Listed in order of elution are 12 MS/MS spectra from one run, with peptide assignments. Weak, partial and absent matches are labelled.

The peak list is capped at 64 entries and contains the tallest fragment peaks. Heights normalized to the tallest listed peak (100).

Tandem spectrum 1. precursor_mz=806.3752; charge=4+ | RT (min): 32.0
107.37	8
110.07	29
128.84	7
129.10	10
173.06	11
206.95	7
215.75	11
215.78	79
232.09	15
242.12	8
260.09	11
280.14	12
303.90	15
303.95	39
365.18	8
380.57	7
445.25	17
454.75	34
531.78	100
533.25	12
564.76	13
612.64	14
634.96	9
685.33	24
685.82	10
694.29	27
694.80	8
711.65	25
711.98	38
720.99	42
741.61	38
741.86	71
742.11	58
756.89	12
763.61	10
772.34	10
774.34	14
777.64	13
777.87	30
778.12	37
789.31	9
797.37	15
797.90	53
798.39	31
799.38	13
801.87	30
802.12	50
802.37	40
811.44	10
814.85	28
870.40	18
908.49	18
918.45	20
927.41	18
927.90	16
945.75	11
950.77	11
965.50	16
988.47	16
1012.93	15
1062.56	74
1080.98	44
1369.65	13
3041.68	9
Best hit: DGSP[Oxidation]GGKGDRGENGSP[Oxidation]GAPGAP[Oxidation]GHPGPP[Oxidation]GPVGPSGK
Confidence in the match: 0.30
Other contenders: none of these [0.70]
Assigned peaks: [(110.07, "immonium H"), (129.10, "y1-H2O"), (173.06, "b2"), (232.09, "a3"), (242.12, "P[Oxidation]GA internal"), (260.09, "b3"), (445.25, "y5"), (454.75, "y10(2+)"), (531.78, "y12(2+)"), (533.25, "PGAP[Oxidation]GH internal"), (612.64, "y21(3+)"), (685.33, "y15(2+)"), (694.29, "b15(2+)"), (720.99, "b24(3+)"), (741.61, "y33(4+)"), (741.86, "y33(4+) M+1"), (742.11, "y33(4+) M+2"), (772.34, "b26(3+)"), (797.90, "y18(2+)"), (801.87, "precursor-H2O(4+)"), (802.12, "precursor-NH3(4+)"), (802.37, "precursor-NH3(4+) M+1"), (811.44, "y9"), (814.85, "b18(2+)"), (908.49, "y10"), (918.45, "y21(2+)"), (927.41, "b21(2+)"), (945.75, "b32(3+)"), (950.77, "y32(3+)"), (965.50, "y11"), (988.47, "y33(3+)"), (1062.56, "y12"), (1080.98, "b24(2+)")]

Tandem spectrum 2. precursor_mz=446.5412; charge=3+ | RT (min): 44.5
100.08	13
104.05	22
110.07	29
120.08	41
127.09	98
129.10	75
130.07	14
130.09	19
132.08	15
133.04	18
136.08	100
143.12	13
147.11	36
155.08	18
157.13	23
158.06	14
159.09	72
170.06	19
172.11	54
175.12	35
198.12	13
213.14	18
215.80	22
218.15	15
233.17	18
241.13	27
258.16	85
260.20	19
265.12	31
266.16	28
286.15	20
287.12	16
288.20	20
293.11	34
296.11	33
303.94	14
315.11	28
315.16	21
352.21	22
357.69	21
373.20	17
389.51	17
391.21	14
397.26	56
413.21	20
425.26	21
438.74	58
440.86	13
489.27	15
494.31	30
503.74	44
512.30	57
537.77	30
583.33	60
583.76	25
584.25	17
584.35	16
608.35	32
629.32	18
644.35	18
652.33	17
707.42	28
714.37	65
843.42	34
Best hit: [Carbamyl]-KC[Carbamidomethyl]YEMASHLR
Confidence in the match: 0.55
Other contenders: K[Carbamyl]C[Carbamidomethyl]YEMASHLR [0.35]
Protein match: Profilin-1 (Pfn1, P62962)
Assigned peaks (top candidate): [(104.05, "immonium M"), (110.07, "immonium H"), (133.04, "immonium C(cam)"), (136.08, "immonium Y"), (158.06, "b2-NH3(2+)"), (172.11, "b1"), (175.12, "y1"), (213.14, "y3(2+)"), (288.20, "y2"), (315.11, "b2-NH3"), (357.69, "y6(2+)"), (389.51, "y9(3+)"), (413.21, "y7-H2O(2+)"), (425.26, "y3"), (440.86, "precursor-NH3(3+)"), (503.74, "y8(2+)"), (512.30, "y4"), (583.33, "y5"), (583.76, "y9(2+)"), (714.37, "y6"), (843.42, "y7")]

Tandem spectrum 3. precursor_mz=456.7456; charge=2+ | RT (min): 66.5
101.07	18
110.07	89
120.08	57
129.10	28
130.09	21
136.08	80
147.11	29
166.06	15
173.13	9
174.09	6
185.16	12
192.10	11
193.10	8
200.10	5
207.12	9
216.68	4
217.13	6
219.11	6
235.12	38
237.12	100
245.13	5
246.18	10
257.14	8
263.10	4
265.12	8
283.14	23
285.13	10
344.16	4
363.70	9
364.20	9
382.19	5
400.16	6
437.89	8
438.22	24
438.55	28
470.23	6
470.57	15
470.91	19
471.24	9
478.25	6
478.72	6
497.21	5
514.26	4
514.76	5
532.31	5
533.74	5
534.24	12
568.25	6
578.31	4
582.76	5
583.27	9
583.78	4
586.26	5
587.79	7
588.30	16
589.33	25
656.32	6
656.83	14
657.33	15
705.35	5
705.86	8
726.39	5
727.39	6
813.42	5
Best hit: VSHGSAQVK
Confidence in the match: 0.90
Assigned peaks: [(101.07, "immonium Q"), (110.07, "immonium H"), (129.10, "y1-H2O"), (130.09, "y1-NH3"), (147.11, "y1"), (246.18, "y2"), (344.16, "GSAQ internal"), (363.70, "y7(2+)"), (532.31, "y5"), (589.33, "y6"), (726.39, "y7"), (813.42, "y8")]

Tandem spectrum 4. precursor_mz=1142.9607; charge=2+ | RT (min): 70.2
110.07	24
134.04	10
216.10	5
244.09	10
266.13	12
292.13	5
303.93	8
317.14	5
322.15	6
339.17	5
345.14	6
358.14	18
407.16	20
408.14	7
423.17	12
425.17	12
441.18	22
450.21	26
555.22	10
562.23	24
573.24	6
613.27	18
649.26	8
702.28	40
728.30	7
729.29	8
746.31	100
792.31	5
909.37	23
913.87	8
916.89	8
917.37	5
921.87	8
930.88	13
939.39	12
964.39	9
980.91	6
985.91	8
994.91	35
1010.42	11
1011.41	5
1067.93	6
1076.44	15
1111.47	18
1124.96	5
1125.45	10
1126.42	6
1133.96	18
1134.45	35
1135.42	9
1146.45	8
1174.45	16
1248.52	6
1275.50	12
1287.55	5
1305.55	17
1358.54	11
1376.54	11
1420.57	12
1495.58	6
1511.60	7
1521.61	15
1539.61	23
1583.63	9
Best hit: C[Pyro-carbamidomethyl]LTTNEYDGHTTYPSHQYD
Confidence in the match: 0.70
Other contenders: none of these [0.30]
Assigned peaks: [(110.07, "immonium H"), (134.04, "y1"), (216.10, "TN internal"), (244.09, "NE internal"), (266.13, "HQ internal"), (292.13, "QY internal"), (317.14, "TTN internal"), (322.15, "PSH internal"), (345.14, "TNE internal"), (358.14, "b3"), (407.16, "y3-H2O"), (408.14, "y3-NH3"), (425.17, "y3"), (441.18, "b4-H2O"), (450.21, "PSHQ internal"), (555.22, "b5-H2O"), (562.23, "y4"), (573.24, "b5"), (613.27, "PSHQY internal"), (649.26, "y5"), (702.28, "b6"), (728.30, "y6-H2O"), (729.29, "y6-NH3"), (746.31, "y6"), (909.37, "y7"), (913.87, "y15(2+)"), (921.87, "b16-H2O(2+)"), (930.88, "b16(2+)"), (964.39, "y16(2+)"), (985.91, "b17-H2O(2+)"), (994.91, "b17(2+)"), (1010.42, "y8"), (1067.93, "b18-NH3(2+)"), (1076.44, "b18(2+)"), (1111.47, "y9"), (1133.96, "precursor-H2O(2+)"), (1134.45, "precursor-NH3(2+)"), (1146.45, "a10"), (1174.45, "b10"), (1248.52, "y10"), (1275.50, "b11"), (1287.55, "y11-H2O"), (1305.55, "y11"), (1358.54, "b12-H2O"), (1376.54, "b12"), (1420.57, "y12"), (1511.60, "a13"), (1521.61, "b13-H2O"), (1539.61, "b13"), (1583.63, "y13")]

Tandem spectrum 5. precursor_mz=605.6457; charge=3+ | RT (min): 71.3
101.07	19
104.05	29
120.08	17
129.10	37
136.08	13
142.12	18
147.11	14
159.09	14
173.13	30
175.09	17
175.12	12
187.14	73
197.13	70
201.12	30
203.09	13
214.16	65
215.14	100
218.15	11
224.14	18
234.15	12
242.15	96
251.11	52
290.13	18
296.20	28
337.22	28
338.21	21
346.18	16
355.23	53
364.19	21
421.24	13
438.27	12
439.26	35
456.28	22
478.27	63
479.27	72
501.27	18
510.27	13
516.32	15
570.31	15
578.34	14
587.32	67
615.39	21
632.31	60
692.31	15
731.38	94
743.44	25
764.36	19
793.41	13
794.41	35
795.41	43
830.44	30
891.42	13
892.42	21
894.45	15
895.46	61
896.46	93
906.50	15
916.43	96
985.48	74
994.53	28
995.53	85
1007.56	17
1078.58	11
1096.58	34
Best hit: KGESVMVVPT[Dehydrated]LSEEEAK
Confidence in the match: 0.35
Other contenders: none of these [0.65]
Assigned peaks: [(104.05, "immonium M"), (129.10, "y1-H2O"), (147.11, "y1"), (201.12, "y2-NH3"), (218.15, "y2"), (501.27, "b5"), (632.31, "b6"), (692.31, "y6"), (731.38, "b7"), (830.44, "b8"), (985.48, "y9")]

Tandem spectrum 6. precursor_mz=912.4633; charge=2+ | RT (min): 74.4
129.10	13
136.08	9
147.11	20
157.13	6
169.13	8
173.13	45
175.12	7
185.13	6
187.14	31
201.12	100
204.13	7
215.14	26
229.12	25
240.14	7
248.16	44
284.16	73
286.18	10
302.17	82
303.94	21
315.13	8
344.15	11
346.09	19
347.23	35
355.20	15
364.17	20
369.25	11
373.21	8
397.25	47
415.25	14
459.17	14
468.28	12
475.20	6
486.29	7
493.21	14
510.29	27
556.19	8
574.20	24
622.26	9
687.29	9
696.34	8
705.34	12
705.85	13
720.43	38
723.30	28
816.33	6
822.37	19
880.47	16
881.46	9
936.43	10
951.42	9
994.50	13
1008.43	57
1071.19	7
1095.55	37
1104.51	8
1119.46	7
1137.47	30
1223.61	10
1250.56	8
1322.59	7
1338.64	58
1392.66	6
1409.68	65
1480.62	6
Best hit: SITIAN[Deamidated]QTNC[Carbamidomethyl]PLYVTK
Confidence in the match: 0.98
Protein match: Dihydropyrimidinase-related protein 2 (Dpysl2, O08553)
Assigned peaks: [(129.10, "y1-H2O"), (136.08, "immonium Y"), (147.11, "y1"), (157.13, "IA-CO internal"), (173.13, "a2"), (185.13, "IA internal"), (187.14, "IT-CO internal"), (201.12, "b2"), (215.14, "IT internal"), (248.16, "y2"), (284.16, "b3-H2O"), (286.18, "TIA internal"), (302.17, "b3"), (315.13, "AN[Deamidated]Q internal"), (347.23, "y3"), (397.25, "b4-H2O"), (415.25, "b4"), (468.28, "b5-H2O"), (486.29, "b5"), (510.29, "y4"), (705.34, "y12(2+)"), (705.85, "y12(2+) M+1"), (720.43, "y6"), (880.47, "y7"), (994.50, "y8"), (1095.55, "y9"), (1223.61, "y10"), (1338.64, "y11"), (1409.68, "y12")]

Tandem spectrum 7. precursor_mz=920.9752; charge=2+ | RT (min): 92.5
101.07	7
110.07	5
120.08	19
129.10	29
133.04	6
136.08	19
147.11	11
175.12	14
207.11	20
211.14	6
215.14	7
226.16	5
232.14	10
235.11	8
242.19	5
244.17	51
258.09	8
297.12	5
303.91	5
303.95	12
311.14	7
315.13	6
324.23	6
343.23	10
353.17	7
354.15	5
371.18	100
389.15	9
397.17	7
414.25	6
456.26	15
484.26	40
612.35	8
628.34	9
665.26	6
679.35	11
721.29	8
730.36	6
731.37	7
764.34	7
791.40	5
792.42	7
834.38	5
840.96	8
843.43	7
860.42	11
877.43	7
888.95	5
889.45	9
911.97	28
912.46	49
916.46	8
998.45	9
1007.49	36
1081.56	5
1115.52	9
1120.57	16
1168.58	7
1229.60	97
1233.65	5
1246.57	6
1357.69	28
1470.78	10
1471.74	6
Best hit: C[Carbamidomethyl]PLLKPW[Dioxidation]ALTFSYGR
Confidence in the match: 0.85
Other contenders: none of these [0.15]
Assigned peaks: [(120.08, "immonium F"), (133.04, "a1"), (136.08, "immonium Y"), (175.12, "y1"), (207.11, "FS-CO internal"), (211.14, "PL internal"), (215.14, "LT internal"), (226.16, "KP internal"), (232.14, "y2"), (235.11, "FS internal"), (242.19, "LK internal"), (258.09, "b2"), (324.23, "PLL internal"), (353.17, "b3-H2O"), (371.18, "b3"), (456.26, "a4"), (484.26, "b4"), (612.35, "b5"), (679.35, "y11(2+)"), (730.36, "y6"), (840.96, "y14(2+)"), (843.43, "y7"), (911.97, "precursor-H2O(2+)"), (912.46, "precursor-NH3(2+)"), (1115.52, "y9-NH3"), (1229.60, "y10"), (1357.69, "y11"), (1470.78, "y12")]

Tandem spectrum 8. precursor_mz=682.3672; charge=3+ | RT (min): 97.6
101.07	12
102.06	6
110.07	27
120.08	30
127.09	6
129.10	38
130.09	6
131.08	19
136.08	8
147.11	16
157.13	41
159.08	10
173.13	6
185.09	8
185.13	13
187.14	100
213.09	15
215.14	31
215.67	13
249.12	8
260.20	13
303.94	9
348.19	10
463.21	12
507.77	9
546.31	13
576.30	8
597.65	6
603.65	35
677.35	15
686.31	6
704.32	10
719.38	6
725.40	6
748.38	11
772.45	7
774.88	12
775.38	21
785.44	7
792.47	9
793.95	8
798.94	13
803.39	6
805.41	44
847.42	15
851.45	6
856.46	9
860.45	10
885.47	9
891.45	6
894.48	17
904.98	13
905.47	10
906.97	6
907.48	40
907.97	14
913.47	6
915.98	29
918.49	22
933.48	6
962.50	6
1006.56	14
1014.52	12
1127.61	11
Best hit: TIEDLRDK[Carbamyl]ILGATIDNSK
Confidence in the match: 0.85
Other contenders: none of these [0.15]
Protein match: Keratin, type I cytoskeletal 19 (Krt19, P19001)
Assigned peaks: [(102.06, "immonium E"), (129.10, "y1-H2O"), (130.09, "y1-NH3"), (147.11, "y1"), (187.14, "a2"), (215.14, "b2"), (348.19, "y3"), (463.21, "y4"), (507.77, "b8(2+)"), (576.30, "y5"), (677.35, "y6"), (785.44, "y14-NH3(2+)"), (793.95, "y14(2+)"), (805.41, "y8"), (851.45, "y15(2+)"), (906.97, "y16-H2O(2+)"), (915.98, "y16(2+)"), (918.49, "y9"), (1014.52, "b8"), (1127.61, "b9")]

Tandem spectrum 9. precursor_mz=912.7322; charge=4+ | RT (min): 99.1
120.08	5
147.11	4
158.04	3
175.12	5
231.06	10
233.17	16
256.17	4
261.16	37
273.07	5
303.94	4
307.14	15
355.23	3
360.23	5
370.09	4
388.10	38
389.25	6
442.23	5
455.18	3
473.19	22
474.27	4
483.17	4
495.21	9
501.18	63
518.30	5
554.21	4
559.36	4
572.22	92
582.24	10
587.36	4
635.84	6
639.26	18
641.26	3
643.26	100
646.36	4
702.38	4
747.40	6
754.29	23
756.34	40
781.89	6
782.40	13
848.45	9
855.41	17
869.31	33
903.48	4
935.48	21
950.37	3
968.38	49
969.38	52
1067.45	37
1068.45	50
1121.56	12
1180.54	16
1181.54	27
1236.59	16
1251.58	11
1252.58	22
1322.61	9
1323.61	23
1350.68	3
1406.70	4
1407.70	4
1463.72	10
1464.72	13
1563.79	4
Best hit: unidentified

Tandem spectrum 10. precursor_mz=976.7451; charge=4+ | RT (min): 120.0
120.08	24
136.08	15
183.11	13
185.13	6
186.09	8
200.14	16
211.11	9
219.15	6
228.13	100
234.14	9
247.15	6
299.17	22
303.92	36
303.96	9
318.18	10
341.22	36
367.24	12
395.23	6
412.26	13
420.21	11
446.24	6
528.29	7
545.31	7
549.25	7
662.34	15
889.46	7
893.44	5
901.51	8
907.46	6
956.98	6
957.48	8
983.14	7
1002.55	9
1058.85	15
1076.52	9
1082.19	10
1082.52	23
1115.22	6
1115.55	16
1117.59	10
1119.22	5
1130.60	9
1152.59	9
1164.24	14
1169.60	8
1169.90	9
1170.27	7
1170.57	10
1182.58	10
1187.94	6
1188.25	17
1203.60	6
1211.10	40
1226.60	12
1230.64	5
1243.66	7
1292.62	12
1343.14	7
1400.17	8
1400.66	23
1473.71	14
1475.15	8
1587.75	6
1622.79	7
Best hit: LNLAFVANLFNTYPC[Carbamidomethyl]LHKPDNNDIDLNLLEGESK picked at isotope +2
Confidence in the match: 0.95
Protein match: Plastin-1 (Pls1, Q3V0K9)
Assigned peaks: [(120.08, "immonium F"), (136.08, "immonium Y"), (185.13, "LA internal"), (186.09, "AN internal"), (200.14, "a2"), (211.11, "b2-NH3"), (219.15, "FV-CO internal"), (228.13, "b2"), (234.14, "y2"), (247.15, "FV internal"), (299.17, "NLA internal"), (318.18, "AFV internal"), (341.22, "b3"), (395.23, "b4-NH3"), (412.26, "b4"), (420.21, "y4"), (446.24, "NLAF internal"), (549.25, "y5"), (662.34, "y6"), (889.46, "y8"), (893.44, "y16(2+)"), (957.48, "y17(2+)"), (1002.55, "y9"), (1082.19, "y28(3+)"), (1082.52, "y28(3+) M+1"), (1115.22, "y29(3+)"), (1117.59, "y10"), (1164.24, "y30(3+)"), (1211.10, "y21(2+)"), (1230.64, "y11"), (1292.62, "y22(2+)"), (1343.14, "y23(2+)"), (1400.17, "y24(2+)"), (1400.66, "y24(2+) M+1"), (1473.71, "y25(2+)"), (1622.79, "y28(2+)")]

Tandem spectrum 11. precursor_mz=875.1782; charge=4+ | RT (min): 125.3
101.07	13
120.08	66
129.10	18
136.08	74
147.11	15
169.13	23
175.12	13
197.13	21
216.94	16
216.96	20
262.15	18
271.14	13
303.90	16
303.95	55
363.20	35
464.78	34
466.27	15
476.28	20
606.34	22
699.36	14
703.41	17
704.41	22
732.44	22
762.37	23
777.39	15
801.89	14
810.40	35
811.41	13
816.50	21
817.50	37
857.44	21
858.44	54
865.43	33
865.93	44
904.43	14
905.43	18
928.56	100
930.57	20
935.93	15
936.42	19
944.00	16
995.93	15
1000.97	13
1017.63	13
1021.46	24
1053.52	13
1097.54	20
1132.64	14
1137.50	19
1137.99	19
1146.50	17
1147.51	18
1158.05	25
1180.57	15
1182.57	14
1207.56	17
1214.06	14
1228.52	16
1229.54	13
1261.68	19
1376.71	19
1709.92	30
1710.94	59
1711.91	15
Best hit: TC[Carbamidomethyl]EWIHDSSLSASC[Carbamidomethyl]KEVVDSYLPVILDMIK picked at isotope +2
Confidence in the match: 0.60
Other contenders: none of these [0.40]
Assigned peaks: [(129.10, "y1-H2O"), (136.08, "immonium Y"), (147.11, "y1"), (464.78, "y8(2+)"), (732.44, "y6"), (928.56, "y8"), (995.93, "b17(2+)"), (1137.50, "b20-H2O(2+)"), (1137.99, "b20-NH3(2+)"), (1146.50, "b20(2+)"), (1229.54, "b10")]

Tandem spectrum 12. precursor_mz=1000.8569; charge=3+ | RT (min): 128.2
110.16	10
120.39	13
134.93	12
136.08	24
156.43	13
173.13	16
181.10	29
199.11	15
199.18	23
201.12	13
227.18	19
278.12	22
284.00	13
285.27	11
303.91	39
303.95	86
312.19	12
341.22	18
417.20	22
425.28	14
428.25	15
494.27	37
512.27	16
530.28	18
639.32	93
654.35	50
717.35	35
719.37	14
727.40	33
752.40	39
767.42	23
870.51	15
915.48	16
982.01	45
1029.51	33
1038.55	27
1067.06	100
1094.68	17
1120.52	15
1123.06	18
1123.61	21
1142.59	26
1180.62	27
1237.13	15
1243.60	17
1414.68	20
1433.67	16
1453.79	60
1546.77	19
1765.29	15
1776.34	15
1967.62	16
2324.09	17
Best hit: ILNSPWM[Oxidation]QVYNALPTLINYLPGSHNK picked at isotope +1
Confidence in the match: 0.60
Other contenders: ILNSP[Oxidation]WMQVYNALPTLINYLPGSHNK picked at isotope +1 [0.30]
Protein match: Cytochrome P450 2C55 (Cyp2c55, Q9D816)
Assigned peaks (top candidate): [(136.08, "immonium Y"), (199.18, "a2"), (227.18, "b2"), (312.19, "LPT internal"), (341.22, "b3"), (428.25, "b4"), (639.32, "y6"), (727.40, "y13(2+)"), (752.40, "y7"), (915.48, "y8"), (1029.51, "y9"), (1142.59, "y10"), (1433.67, "b12"), (1453.79, "y13"), (1546.77, "b13")]

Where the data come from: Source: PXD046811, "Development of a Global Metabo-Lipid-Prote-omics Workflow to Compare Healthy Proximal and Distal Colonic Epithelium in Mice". The sample was prepared from Mus musculus. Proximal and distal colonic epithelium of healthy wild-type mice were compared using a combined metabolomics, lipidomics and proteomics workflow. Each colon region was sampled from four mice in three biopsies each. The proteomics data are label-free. Sample details: genotype: wild type; health: healthy. Proteolysis: trypsin. The spectra come from Q Exactive HF-X, and fragmentation was by HCD.